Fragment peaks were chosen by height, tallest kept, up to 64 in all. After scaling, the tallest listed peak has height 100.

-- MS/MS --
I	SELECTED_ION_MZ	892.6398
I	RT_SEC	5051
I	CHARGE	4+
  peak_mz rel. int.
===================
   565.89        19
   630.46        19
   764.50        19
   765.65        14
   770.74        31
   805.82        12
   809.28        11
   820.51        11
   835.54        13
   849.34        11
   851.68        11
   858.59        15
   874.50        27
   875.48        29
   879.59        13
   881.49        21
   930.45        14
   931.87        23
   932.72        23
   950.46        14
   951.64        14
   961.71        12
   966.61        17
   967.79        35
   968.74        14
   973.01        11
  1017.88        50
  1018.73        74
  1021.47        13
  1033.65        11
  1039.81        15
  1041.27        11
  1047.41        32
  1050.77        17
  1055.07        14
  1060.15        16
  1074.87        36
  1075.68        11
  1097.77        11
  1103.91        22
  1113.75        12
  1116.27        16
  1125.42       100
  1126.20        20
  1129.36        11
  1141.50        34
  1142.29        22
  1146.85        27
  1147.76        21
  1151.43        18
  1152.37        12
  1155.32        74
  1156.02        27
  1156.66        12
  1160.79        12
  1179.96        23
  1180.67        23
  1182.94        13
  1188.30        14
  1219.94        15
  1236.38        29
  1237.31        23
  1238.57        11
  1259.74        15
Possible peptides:
  THANEFWMIEPEMAFTHLDGLM(+15.99)DAEEDMLK (low)
  THANEFWMIEPEM(+15.99)AFTHLDGLMDAEEDMLK (very low)
  THANEFWMIEPEMAFTHLDGLMDAEEDM(+15.99)LK (very low)
Positional isomers that this scan does not fully resolve.
Precursor neutral mass: 3566.530 Da
Peak assignments, assuming the first:
- 950.46: y8
- 1155.32: y20(2+)
- 770.74: y20(3+)
- 565.89: b9(2+)
- 630.46: b10(2+)
- 1236.38: b21(2+)
- 1141.50: b29(3+)

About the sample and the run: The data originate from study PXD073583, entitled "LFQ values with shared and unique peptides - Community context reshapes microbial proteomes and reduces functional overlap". Sample details: medium: YCFA medium. Peptides were generated by digestion with trypsin. Which fragmentation method? CID. MS2 resolution: low (0.5 m/z tolerance).